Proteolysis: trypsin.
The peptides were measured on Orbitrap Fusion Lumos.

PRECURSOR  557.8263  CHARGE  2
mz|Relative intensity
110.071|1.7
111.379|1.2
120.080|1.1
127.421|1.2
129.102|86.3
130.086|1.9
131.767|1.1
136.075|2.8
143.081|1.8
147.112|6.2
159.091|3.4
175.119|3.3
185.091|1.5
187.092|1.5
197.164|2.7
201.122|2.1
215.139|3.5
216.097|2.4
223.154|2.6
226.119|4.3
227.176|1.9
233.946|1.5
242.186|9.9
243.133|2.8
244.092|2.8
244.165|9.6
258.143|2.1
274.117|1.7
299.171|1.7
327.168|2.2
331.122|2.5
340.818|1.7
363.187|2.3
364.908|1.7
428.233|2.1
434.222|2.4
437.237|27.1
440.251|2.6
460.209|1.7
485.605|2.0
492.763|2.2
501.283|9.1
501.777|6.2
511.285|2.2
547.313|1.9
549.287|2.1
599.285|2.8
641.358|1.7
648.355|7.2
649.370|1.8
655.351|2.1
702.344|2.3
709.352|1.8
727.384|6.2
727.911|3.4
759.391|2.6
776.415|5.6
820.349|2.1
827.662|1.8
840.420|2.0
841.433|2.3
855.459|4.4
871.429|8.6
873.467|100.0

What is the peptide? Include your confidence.
IKPQTLASEK
Chance of being right: 99%

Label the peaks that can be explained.
873.467 y8; 129.102 y1-H2O; 437.237 y8²⁺; 242.186 b2; 501.283 y9²⁺; 648.355 y6; 147.112 y1; 776.415 y7; 855.459 y8-H2O; 226.119 int(PQ); 215.139 int(TL); 440.251 int(PQTL); 759.391 y7-NH3; 434.222 y4; 363.187 y3; 511.285 int(PQTLA); 327.168 int(PQT); 258.143 y2-H2O; 428.233 y8-H2O²⁺; 547.313 y5; 130.086 y1-NH3

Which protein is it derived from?
Peroxiredoxin-like 2A (PRXL2A, Q9BRX8), residues 219 to 228.

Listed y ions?
y1, y3, y4, y5, y6, y7, y8 and y9.

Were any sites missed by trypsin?
Missed cleavages: none.